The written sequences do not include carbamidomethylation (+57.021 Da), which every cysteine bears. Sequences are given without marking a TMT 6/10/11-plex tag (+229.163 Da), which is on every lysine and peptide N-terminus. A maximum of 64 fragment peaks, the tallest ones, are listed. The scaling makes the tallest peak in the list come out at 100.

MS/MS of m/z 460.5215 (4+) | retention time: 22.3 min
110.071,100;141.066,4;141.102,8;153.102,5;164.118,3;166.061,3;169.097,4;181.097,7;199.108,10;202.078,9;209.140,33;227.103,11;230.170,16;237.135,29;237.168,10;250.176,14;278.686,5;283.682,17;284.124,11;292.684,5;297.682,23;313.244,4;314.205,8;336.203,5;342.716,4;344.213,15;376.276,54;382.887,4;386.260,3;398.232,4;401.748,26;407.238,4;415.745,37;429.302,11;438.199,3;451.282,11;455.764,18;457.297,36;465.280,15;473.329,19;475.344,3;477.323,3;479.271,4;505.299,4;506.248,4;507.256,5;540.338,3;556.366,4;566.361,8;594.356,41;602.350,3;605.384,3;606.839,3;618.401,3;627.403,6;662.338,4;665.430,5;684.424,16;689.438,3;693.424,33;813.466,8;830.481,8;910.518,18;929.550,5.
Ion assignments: 376.28 [y1] | 473.33 [y2] | 237.17 [y2++] | 556.37 [y3] | 278.69 [y3++] | 627.40 [y4] | 314.21 [y4++] | 684.42 [y5] | 342.72 [y5++] | 813.47 [y6] | 407.24 [y6++] | 910.52 [y7] | 455.76 [y7++] | 505.30 [y8++] | 382.89 [y9+++] | 344.21 [b1] | 457.30 [b2] | 594.36 [b3] | 297.68 [b3++] | 693.42 [b4] | 830.48 [b5] | 415.75 [b5++] | 929.55 [b6] | 465.28 [b6++] | 606.84 [b9++] | 398.23 [y6-H2O++] | 429.30 [a2] | 566.36 [a3] | 665.43 [a4] | 153.10 [int T(-h2o)P-CO] | 181.10 [int T(-h2o)P] | 199.11 [int PE-CO] | 209.14 [int HV-CO] | 227.10 [int PE] | 237.14 [int HV] | 284.12 [int PEG] | 336.20 [int VHV] | 438.20 [int PEGAT(-h2o)] | 110.07 [imm(H)] | 230.17 [whole tag]
Peptide matches:
1) NIHVHVPEGAT(-h2o)PK: 90%
PTMs: dehydration on T11 | Molecular formula: C78[13C]8H137N21[15N]2O21 | Calculated mass: 1838.0568 Da | Share of listed intensity explained: 81%

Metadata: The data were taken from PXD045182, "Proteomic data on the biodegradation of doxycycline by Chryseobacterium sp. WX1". Sample source (organism): Chryseobacterium sp. P567. Sample details: strain: WX1; material: cells; time: 24 h; medium: doxycycline degradation medium. Protein cleavage by trypsin. Mass spectrometer Orbitrap Exploris 480, fragmentation HCD.